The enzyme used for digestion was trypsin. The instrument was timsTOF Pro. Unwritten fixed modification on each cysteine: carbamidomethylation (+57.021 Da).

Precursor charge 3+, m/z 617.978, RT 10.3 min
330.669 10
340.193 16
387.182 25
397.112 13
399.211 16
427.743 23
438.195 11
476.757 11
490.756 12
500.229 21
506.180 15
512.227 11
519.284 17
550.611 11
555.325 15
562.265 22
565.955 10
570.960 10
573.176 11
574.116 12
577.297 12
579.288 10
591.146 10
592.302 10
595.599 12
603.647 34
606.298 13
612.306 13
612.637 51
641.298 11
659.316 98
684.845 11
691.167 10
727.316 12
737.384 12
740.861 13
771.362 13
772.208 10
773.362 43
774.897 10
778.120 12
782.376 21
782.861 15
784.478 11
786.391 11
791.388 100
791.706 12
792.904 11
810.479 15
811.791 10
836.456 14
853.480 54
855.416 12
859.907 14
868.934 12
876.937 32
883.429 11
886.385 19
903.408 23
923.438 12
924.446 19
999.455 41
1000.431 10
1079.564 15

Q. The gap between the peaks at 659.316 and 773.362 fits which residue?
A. A residue mass of 114.043, that of asparagine (N), matches the observed gap of 114.046.

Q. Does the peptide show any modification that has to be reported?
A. Yes, carbamylation on K2.

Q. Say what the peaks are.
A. y3 399.211; y4 562.265; y5 659.316; y6 773.362; y6 2+ 387.182; y8 999.455; y8 2+ 500.229; y12 2+ 740.861; y13 2+ 791.388; y14 2+ 876.937; b7 853.480; b9 1079.564; y5-H2O 641.298; y13-H2O 2+ 782.376; y13-NH3 2+ 782.861; b7-NH3 836.456; p-NH3 3+ 612.306; internal PENP 438.195

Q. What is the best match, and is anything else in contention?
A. {"VK(+43.01)TDRPLPENPYHSR": 0.90}

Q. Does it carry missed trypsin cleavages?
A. Missed cleavages: none.

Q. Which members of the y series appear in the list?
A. y3, y4, y5, y6, y8, y12, y13 and y14.

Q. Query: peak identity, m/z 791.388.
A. The signal at m/z 791.388 is annotated y13 2+: the last 13 residues (TDRPLPENPYHSR), charge 2+.

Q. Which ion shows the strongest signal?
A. m/z: 791.388 | Ion: y13 2+ | Description: the last 13 residues (TDRPLPENPYHSR), charge 2+